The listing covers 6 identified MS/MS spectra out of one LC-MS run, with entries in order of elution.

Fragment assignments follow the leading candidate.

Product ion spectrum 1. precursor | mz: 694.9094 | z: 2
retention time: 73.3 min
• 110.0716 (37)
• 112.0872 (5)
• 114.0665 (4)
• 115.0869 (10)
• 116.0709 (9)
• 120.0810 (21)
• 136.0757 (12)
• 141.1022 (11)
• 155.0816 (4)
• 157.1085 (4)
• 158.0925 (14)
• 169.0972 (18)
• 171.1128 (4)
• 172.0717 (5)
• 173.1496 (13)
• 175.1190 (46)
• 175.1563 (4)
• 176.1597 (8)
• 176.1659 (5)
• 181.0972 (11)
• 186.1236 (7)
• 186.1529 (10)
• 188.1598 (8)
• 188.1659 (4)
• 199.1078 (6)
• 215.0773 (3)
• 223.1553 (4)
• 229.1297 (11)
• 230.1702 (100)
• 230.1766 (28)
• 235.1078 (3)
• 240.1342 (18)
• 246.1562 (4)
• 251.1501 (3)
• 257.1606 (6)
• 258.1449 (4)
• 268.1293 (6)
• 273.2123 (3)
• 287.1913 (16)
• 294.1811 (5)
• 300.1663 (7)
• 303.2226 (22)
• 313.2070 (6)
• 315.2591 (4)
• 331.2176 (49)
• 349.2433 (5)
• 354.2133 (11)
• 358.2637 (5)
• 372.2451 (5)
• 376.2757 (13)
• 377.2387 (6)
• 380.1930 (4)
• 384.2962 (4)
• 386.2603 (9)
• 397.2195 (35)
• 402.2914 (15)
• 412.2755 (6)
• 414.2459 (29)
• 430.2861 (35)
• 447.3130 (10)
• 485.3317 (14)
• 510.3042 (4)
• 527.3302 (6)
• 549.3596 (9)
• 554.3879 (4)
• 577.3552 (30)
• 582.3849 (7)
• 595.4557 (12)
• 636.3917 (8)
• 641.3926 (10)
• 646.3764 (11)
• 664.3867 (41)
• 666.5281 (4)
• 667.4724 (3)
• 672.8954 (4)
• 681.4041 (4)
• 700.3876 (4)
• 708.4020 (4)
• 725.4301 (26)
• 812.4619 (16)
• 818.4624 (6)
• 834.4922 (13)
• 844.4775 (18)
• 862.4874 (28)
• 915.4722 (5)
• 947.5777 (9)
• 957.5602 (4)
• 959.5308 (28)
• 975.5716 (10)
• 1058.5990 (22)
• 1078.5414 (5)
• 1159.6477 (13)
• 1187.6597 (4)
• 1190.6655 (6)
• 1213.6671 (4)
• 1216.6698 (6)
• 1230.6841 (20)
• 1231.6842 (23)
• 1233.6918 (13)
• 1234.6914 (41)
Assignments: 175.12 -> y(1); 246.16 -> y(2); 414.25 -> y(4); 527.33 -> y(5); 725.43 -> y(7); 812.46 -> y(8); 959.53 -> y(9); 1058.60 -> y(10); 331.22 -> b(1); 430.29 -> b(2); 577.36 -> b(3); 664.39 -> b(4); 862.49 -> b(6); 975.57 -> b(7); 157.11 -> y(1)-18; 158.09 -> y(1)-17; 229.13 -> y(2)-17; 300.17 -> y(3)-17; 397.22 -> y(4)-17; 510.30 -> y(5)-17; 708.40 -> y(7)-17; 354.21 -> y(7)-18^2+; 412.28 -> b(2)-18; 646.38 -> b(4)-18; 844.48 -> b(6)-18; 957.56 -> b(7)-18; 303.22 -> a(1); 402.29 -> a(2); 549.36 -> a(3); 636.39 -> a(4); 834.49 -> a(6); 947.58 -> a(7); 141.10 -> PA-28 internal; 169.10 -> PA internal; 171.11 -> PT-28 internal; 181.10 -> PT-18 internal; 199.11 -> PT internal; 235.11 -> FS internal; 240.13 -> PAA internal; 112.09 -> R-17 immonium; 120.08 -> F immonium; 230.17 -> cleaved tag
Candidates:
1. [+229.1629]-TVFSPTLPAAR (prob. 99%)
Theoretical neutral mass: 1387.8026 Da
Bonds covered: 8 of 10
Protein: Zinc finger CCCH-type antiviral protein 1 (ZC3HAV1, Q7Z2W4)

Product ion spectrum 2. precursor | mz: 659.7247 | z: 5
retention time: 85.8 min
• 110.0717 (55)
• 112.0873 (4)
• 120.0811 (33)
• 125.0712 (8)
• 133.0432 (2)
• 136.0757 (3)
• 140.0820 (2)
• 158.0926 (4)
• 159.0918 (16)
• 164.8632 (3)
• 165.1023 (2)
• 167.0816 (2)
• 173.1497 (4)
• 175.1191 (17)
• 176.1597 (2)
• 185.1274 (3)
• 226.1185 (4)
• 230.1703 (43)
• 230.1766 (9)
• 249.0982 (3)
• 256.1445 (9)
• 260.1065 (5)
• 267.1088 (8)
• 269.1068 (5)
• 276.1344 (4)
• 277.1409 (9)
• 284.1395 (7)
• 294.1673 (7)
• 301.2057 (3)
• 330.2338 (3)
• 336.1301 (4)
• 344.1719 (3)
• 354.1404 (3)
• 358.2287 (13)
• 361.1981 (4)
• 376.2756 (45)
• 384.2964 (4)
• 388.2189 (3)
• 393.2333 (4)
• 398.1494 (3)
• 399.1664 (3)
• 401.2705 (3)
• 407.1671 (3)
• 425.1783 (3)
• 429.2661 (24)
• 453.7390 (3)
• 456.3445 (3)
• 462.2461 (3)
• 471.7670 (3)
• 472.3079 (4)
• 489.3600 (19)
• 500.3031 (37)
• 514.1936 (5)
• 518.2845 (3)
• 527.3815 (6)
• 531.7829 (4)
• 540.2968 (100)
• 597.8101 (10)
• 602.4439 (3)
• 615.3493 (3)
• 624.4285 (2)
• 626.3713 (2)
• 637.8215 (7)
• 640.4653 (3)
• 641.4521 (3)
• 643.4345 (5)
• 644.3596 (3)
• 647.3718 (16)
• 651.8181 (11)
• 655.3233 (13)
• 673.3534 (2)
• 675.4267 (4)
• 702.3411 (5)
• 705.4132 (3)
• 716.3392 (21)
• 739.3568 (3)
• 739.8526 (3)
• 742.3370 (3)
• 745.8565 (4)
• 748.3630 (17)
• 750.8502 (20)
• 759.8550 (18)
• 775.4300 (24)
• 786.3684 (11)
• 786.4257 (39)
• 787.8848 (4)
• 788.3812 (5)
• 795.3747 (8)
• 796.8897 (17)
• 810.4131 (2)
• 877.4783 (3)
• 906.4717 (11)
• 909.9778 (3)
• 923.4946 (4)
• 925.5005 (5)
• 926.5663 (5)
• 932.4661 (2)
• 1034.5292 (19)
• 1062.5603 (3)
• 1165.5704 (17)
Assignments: 175.12 -> y(1); 361.20 -> y(2); 462.25 -> y(3); 786.43 -> y(6); 471.77 -> y(7)^2+; 540.30 -> y(8)^2+; 597.81 -> y(9)^2+; 655.32 -> y(10)^2+; 748.36 -> y(11)^2+; 796.89 -> y(12)^2+; 932.47 -> y(15)^2+; 358.23 -> b(1); 429.27 -> b(2); 500.30 -> b(3); 647.37 -> b(4); 775.43 -> b(5); 906.47 -> b(6); 1034.53 -> b(7); 1165.57 -> b(8); 651.82 -> b(9)^2+; 716.34 -> b(10)^2+; 759.86 -> b(11)^2+; 795.37 -> b(12)^2+; 158.09 -> y(1)-17; 344.17 -> y(2)-17; 925.50 -> y(7)-17; 1062.56 -> y(8)-17; 531.78 -> y(8)-17^2+; 739.36 -> y(11)-18^2+; 739.85 -> y(11)-17^2+; 787.88 -> y(12)-18^2+; 788.38 -> y(12)-17^2+; 750.85 -> b(11)-18^2+; 786.37 -> b(12)-18^2+; 330.23 -> a(1); 401.27 -> a(2); 472.31 -> a(3); 185.13 -> AL internal; 226.12 -> PQ internal; 249.10 -> HE-18 internal; 256.14 -> PW-28 internal; 260.11 -> QM internal; 267.11 -> HE internal; 269.11 -> MH internal; 276.13 -> FQ internal; 284.14 -> PW internal; 294.17 -> HR internal; 336.13 -> HES-18 internal; 354.14 -> HES internal; 398.15 -> MHE internal; 399.17 -> PWD internal; 425.18 -> HESA internal; 514.19 -> PWDD internal; 110.07 -> H immonium; 112.09 -> R-17 immonium; 120.08 -> F immonium; 159.09 -> W immonium; 230.17 -> cleaved tag
Candidates:
1. [+229.1629]-QAAFQMQMHESALPWDDHRPQVTWR (prob. 99%)
Theoretical neutral mass: 3293.5814 Da
Bonds covered: 22 of 24
Protein: Elongator complex protein 1 (ELP1, O95163)

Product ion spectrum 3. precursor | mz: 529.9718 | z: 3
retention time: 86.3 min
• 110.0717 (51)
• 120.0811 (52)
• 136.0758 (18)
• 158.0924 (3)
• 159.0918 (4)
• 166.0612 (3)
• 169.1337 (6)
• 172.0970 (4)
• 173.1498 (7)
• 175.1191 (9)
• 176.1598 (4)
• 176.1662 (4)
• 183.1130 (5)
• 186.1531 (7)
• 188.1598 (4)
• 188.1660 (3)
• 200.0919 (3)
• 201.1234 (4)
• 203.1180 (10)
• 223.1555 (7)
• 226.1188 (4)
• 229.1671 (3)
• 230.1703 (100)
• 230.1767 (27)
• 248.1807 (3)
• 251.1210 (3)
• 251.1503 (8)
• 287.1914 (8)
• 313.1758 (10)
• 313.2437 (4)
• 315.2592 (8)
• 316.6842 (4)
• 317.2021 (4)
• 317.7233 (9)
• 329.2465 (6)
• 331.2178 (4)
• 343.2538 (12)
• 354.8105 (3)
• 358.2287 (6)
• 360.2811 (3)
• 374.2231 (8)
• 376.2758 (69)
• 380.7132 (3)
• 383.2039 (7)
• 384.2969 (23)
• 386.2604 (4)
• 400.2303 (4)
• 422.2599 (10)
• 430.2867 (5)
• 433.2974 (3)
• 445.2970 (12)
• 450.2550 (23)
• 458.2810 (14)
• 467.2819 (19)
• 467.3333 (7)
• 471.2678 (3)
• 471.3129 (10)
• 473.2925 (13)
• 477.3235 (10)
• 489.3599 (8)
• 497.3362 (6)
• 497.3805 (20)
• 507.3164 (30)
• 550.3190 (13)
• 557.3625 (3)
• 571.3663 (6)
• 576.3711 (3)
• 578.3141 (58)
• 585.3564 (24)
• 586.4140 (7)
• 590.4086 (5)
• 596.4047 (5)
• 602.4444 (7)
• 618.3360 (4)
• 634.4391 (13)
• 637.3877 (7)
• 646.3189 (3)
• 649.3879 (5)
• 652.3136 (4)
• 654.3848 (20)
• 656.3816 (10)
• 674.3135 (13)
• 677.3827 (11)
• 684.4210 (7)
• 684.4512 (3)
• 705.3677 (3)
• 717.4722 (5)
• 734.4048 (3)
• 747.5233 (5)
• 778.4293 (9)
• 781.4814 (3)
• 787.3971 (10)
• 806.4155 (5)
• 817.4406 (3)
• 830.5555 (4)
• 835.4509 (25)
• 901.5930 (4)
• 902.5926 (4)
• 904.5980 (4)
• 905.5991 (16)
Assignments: 376.28 -> y(1); 507.32 -> y(2); 654.38 -> y(3); 287.19 -> b(1); 450.26 -> b(2); 578.31 -> b(3); 677.38 -> b(4); 778.43 -> b(5); 835.45 -> b(6); 817.44 -> b(6)-18; 422.26 -> a(2); 550.32 -> a(3); 649.39 -> a(4); 120.08 -> F immonium; 136.08 -> Y immonium; 230.17 -> cleaved tag
Candidates:
1. [+229.1629]-GYQVTGVFMK[+229.1629] (prob. 99%)
Theoretical neutral mass: 1586.8896 Da
Bonds covered: 9 of 9
Protein: Mitochondrial tRNA-specific 2-thiouridylase 1 (TRMU, O75648)

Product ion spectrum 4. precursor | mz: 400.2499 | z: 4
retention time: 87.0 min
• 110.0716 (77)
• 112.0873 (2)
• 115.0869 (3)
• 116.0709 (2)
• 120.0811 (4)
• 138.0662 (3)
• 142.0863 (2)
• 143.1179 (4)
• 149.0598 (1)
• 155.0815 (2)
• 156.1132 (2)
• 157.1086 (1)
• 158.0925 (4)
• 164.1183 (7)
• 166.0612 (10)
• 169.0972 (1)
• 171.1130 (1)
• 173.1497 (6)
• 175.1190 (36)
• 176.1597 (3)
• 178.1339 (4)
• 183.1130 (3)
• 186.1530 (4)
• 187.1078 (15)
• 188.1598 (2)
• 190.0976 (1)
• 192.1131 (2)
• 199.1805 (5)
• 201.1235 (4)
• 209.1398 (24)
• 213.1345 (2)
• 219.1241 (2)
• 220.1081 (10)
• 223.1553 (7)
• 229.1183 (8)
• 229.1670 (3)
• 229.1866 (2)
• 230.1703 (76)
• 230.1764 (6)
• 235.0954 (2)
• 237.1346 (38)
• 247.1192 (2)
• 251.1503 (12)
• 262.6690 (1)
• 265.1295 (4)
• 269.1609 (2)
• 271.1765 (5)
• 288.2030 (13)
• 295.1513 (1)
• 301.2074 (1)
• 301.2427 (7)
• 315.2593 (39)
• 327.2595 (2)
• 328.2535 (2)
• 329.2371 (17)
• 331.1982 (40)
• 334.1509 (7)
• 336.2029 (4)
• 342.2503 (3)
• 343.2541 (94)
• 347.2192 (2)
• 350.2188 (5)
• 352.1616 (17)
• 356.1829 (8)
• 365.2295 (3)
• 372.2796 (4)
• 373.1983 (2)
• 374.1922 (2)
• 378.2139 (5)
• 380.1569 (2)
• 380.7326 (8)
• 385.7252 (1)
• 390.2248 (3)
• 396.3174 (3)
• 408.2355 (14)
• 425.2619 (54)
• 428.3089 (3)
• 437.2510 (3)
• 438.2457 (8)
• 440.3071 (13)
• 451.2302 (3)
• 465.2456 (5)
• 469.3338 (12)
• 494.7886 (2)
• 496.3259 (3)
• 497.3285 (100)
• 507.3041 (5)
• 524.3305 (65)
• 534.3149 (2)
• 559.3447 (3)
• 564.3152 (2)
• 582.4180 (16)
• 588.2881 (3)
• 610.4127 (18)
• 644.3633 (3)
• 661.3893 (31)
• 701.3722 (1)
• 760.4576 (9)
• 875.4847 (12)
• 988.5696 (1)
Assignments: 175.12 -> y(1); 288.20 -> y(2); 425.26 -> y(3); 213.13 -> y(3)^2+; 524.33 -> y(4); 262.67 -> y(4)^2+; 661.39 -> y(5); 331.20 -> y(5)^2+; 760.46 -> y(6); 380.73 -> y(6)^2+; 875.48 -> y(7); 438.25 -> y(7)^2+; 988.57 -> y(8); 494.79 -> y(8)^2+; 343.25 -> b(1); 440.31 -> b(2); 497.33 -> b(3); 610.41 -> b(4); 157.11 -> y(1)-18; 158.09 -> y(1)-17; 271.18 -> y(2)-17; 408.24 -> y(3)-17; 507.30 -> y(4)-17; 644.36 -> y(5)-17; 315.26 -> a(1); 469.33 -> a(3); 582.42 -> a(4); 143.12 -> GL-28 internal; 155.08 -> PG internal; 171.11 -> GL internal; 201.12 -> ID-28 internal; 209.14 -> VH-28 internal; 223.16 -> HL-28 internal; 229.12 -> ID internal; 237.13 -> VH internal; 251.15 -> HL internal; 336.20 -> VHV internal; 350.22 -> VHL internal; 352.16 -> DVH internal; 374.19 -> HVH internal; 451.23 -> DVHV internal; 465.25 -> IDVH internal; 110.07 -> H immonium; 112.09 -> R-17 immonium; 230.17 -> cleaved tag
Candidates:
1. [+229.1629]-LPGLIDVHVHLR (prob. 99%)
Theoretical neutral mass: 1596.9667 Da
Bonds covered: 11 of 11
Protein: Multifunctional protein CAD (CAD, P27708)

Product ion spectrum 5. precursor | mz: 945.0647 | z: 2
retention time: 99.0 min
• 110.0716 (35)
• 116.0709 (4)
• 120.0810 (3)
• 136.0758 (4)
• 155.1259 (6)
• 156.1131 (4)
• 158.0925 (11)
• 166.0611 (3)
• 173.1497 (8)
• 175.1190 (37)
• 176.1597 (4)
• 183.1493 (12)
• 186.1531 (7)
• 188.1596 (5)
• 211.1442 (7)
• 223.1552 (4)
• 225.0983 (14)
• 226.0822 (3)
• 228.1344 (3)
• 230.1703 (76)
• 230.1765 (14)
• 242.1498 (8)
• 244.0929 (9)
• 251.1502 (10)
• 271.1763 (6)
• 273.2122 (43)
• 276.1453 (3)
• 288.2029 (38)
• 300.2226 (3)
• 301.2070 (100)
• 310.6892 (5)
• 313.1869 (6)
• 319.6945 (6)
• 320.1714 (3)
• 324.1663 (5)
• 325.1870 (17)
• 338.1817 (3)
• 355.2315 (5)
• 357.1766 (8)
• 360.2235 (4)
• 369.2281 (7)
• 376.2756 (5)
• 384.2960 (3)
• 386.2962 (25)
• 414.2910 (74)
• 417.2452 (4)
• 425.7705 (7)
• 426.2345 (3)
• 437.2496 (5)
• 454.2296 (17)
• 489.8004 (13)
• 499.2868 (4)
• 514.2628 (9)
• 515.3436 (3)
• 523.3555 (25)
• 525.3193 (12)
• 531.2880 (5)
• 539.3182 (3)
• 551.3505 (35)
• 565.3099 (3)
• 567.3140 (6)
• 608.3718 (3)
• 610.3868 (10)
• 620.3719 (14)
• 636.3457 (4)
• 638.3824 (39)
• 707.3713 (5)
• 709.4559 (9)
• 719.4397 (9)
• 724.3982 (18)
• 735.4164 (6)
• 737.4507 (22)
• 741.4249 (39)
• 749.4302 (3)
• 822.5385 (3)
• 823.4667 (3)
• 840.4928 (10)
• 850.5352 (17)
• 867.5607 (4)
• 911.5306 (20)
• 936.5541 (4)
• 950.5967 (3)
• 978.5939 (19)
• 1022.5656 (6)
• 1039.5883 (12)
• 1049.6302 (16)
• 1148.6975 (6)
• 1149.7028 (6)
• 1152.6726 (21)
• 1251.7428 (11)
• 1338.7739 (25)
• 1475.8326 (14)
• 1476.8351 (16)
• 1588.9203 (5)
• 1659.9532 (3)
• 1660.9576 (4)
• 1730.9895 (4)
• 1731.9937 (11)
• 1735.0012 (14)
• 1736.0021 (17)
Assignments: 175.12 -> y(1); 288.20 -> y(2); 417.25 -> y(3); 531.29 -> y(4); 741.42 -> y(6); 840.49 -> y(7); 911.53 -> y(8); 1039.59 -> y(9); 1152.67 -> y(10); 1251.74 -> y(11); 1338.77 -> y(12); 1475.83 -> y(13); 1588.92 -> y(14); 301.21 -> b(1); 414.29 -> b(2); 551.35 -> b(3); 638.38 -> b(4); 737.45 -> b(5); 850.54 -> b(6); 978.59 -> b(7); 489.80 -> b(7)^2+; 1049.63 -> b(8); 525.32 -> b(8)^2+; 1148.70 -> b(9); 158.09 -> y(1)-17; 271.18 -> y(2)-17; 514.26 -> y(4)-17; 724.40 -> y(6)-17; 823.47 -> y(7)-17; 1022.57 -> y(9)-17; 620.37 -> b(4)-18; 719.44 -> b(5)-18; 273.21 -> a(1); 386.30 -> a(2); 523.36 -> a(3); 610.39 -> a(4); 709.46 -> a(5); 822.54 -> a(6); 950.60 -> a(7); 936.55 -> p-17^2+; 183.15 -> PL-28 internal; 211.14 -> PL internal; 223.16 -> LH-28 internal; 225.10 -> HS internal; 226.08 -> NE-18 internal; 228.13 -> LN internal; 242.15 -> LQ internal; 244.09 -> NE internal; 251.15 -> LH internal; 313.19 -> LQA internal; 320.17 -> LHS-18 internal; 324.17 -> HSV internal; 325.19 -> PLN internal; 338.18 -> LHS internal; 357.18 -> LNE internal; 437.25 -> LHSV internal; 454.23 -> PLNE internal; 567.31 -> PLNEL internal; 110.07 -> H immonium; 230.17 -> cleaved tag; 1149.70 -> b(9) 13C; 1476.84 -> y(13) 13C
Candidates:
1. [+229.1629]-ALHSVLQAVPLNELR (prob. 99%)
Theoretical neutral mass: 1888.1097 Da
Bonds covered: 13 of 14
Protein: 26S proteasome non-ATPase regulatory subunit 5 (PSMD5, Q16401)

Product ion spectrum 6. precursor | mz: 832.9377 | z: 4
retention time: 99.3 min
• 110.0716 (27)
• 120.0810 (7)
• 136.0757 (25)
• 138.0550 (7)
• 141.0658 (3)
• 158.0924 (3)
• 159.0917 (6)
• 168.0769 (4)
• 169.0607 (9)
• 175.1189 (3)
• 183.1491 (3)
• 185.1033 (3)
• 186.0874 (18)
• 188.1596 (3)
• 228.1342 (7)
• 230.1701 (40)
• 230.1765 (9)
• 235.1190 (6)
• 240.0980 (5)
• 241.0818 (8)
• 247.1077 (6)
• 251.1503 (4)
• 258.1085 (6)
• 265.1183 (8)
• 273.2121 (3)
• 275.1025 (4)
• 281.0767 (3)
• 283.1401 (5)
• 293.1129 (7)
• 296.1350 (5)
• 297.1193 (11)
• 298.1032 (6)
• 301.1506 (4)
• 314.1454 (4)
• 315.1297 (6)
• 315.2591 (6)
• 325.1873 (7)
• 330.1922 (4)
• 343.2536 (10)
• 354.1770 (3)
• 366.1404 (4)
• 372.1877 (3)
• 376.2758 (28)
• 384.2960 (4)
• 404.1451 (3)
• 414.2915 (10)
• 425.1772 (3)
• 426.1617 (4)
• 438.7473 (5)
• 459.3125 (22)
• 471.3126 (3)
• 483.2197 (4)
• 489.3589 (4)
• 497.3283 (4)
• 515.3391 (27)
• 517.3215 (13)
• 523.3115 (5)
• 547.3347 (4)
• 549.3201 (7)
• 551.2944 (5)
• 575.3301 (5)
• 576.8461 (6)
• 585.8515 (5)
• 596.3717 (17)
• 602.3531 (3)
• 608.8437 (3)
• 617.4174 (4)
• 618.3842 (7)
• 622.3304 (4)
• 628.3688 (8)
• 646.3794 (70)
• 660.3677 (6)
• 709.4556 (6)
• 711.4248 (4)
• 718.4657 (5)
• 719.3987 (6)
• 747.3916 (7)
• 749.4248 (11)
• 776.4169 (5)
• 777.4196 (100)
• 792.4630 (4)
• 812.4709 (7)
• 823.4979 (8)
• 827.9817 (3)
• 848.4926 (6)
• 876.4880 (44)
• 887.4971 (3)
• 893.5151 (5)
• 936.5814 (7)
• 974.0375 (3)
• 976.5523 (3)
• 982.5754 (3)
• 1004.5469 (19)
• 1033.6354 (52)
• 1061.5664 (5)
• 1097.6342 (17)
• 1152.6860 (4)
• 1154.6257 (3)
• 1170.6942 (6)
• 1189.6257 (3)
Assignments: 376.28 -> y(1); 523.31 -> y(2); 660.37 -> y(3); 887.50 -> y(5); 1097.63 -> y(7); 549.32 -> y(7)^2+; 343.25 -> b(1); 414.29 -> b(2); 515.34 -> b(3); 646.38 -> b(4); 777.42 -> b(5); 876.49 -> b(6); 1004.55 -> b(7); 1061.57 -> b(8); 1189.63 -> b(9); 459.31 -> y(2)-64; 596.37 -> y(3)-64; 709.46 -> y(4)-64; 823.50 -> y(5)-64; 936.58 -> y(6)-64; 1033.64 -> y(7)-64; 517.32 -> y(7)-64^2+; 1170.69 -> y(8)-64; 497.33 -> b(3)-18; 628.37 -> b(4)-18; 315.26 -> a(1); 618.38 -> a(4); 749.42 -> a(5); 848.49 -> a(6); 976.55 -> a(7); 158.09 -> QG-28 internal; 186.09 -> QG internal; 228.13 -> VQ internal; 235.12 -> HP internal; 240.10 -> QE-18 internal; 251.15 -> IH internal; 258.11 -> QE internal; 265.12 -> EY-28 internal; 275.10 -> EY-18 internal; 293.11 -> EY internal; 297.12 -> GQE-18 internal; 301.15 -> GGSV internal; 314.15 -> QGQ internal; 315.13 -> GQE internal; 325.19 -> PLN internal; 575.33 -> PLNLH internal; 110.07 -> H immonium; 136.08 -> Y immonium; 230.17 -> cleaved tag
Candidates:
1. [+229.1629]-LATMMVQGQEYEAGGSVIHPLNLHM[+15.9949]K[+229.1629] (prob. 99%)
Theoretical neutral mass: 3327.7184 Da
Bonds covered: 14 of 25
Protein: Prenylcysteine oxidase 1 (PCYOX1, Q9UHG3)

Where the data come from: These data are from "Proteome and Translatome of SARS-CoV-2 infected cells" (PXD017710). This sample is of Homo sapiens origin. Sample details: run type: fraction series; material: cells; fraction: 7. Protein digestion was performed with trypsin. Peptides were fragmented with HCD and the spectra were recorded on Q Exactive HF.